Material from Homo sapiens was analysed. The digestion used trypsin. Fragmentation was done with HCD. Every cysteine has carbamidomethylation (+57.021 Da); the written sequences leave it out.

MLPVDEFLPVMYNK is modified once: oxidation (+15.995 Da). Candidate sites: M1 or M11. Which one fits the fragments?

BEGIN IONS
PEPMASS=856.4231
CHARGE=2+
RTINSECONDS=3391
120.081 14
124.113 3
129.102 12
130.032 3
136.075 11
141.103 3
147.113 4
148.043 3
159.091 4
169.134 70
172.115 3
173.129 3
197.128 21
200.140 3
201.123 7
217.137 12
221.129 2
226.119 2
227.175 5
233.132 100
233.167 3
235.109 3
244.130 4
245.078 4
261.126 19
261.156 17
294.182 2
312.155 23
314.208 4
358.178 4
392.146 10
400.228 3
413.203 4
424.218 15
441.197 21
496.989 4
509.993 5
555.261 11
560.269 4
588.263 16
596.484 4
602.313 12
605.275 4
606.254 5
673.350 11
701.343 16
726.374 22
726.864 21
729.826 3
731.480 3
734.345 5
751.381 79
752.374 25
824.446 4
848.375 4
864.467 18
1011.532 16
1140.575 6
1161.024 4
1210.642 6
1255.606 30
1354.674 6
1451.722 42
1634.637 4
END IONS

The site is M1, that is, M(ox)LPVDEFLPVMYNK. Supporting ion data: y12 2+ at 726.374, y6 at 751.381 and y10 at 1255.606. Fit: M1, not M11.

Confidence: confident
Peaks accounted for:
147.113 → y1
261.156 → y2
424.218 → y3
555.261 → y4
751.381 → y6
864.467 → y7
1011.532 → y8
1140.575 → y9
1255.606 → y10
1354.674 → y11
726.374 → y12 2+
261.126 → b2
358.178 → b3
848.375 → b7
129.102 → y1-H2O
244.130 → y2-NH3
734.345 → y6-NH3
197.128 → b2-CH4SO
294.182 → b3-CH4SO
233.132 → a2
245.078 → internal-DE
312.155 → internal-PVD
392.146 → internal-DEF
441.197 → internal-PVDE
588.263 → internal-PVDEF
605.275 → internal-PVMYN
120.081 → Imm-F
136.075 → Imm-Y